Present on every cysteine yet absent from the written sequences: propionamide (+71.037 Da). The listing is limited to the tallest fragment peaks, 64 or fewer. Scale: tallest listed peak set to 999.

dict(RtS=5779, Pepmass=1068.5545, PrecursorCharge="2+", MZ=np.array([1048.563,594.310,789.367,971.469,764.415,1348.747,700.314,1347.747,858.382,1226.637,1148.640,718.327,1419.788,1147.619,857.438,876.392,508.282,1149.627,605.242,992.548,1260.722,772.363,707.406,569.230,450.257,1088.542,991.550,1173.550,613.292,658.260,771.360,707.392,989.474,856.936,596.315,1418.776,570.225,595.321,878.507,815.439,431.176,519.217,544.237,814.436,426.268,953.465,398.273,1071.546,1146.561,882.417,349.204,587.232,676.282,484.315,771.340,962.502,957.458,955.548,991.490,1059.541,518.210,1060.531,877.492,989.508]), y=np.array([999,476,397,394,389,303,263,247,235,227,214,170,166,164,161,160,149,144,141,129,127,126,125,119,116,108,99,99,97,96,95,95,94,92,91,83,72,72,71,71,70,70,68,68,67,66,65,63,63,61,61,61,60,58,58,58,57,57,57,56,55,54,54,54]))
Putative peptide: SDLDSSLASLVGNLGISGTTTK
Confidence in the match: 0.99
Competing matches: nothing close
Chemical formula: C89H154N24O36; Precursor mass error: -0.6 ppm; Backbone bonds with an ion: 15 of 21; Protein: Clathrin coat assembly protein AP180 (SNAP91, O60641); Protein positions: 755-776; Organism: Homo sapiens; Observed mass: 2135.094 Da; Peptide ends: one end was not made by the enzyme; Order not shown by the fragments: S1-D4, S17-G18, T20-K22
Peak identities: 1048.563 -> y11, 594.310 -> y6, 789.367 -> b8, 971.469 -> b10-H2O, 764.415 -> y8, 1348.747 -> y14 isotope, 700.314 -> b7-H2O, 1347.747 -> y14, 858.382 -> b9-H2O, 718.327 -> b7, 1147.619 -> y12, 876.392 -> b9, 605.242 -> b6, 1260.722 -> y13, 450.257 -> y4, 1088.542 -> b11, 991.550 -> y10, 771.360 -> b8-H2O, 707.392 -> y7, 989.474 -> b10, 1418.776 -> y15, 431.176 -> b4, 349.204 -> y3, 587.232 -> b6-H2O, 1059.541 -> prec-H2O++, 518.210 -> b5, 877.492 -> y9

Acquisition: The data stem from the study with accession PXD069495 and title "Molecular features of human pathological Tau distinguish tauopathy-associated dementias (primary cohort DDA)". In terms of species, the sample is from Homo sapiens. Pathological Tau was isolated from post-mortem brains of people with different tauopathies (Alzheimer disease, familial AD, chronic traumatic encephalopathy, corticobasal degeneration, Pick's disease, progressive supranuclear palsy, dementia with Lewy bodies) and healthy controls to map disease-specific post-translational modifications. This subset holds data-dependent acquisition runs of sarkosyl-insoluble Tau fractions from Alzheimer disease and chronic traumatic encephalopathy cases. The digest was prepared with trypsin. The instrument was timsTOF Pro.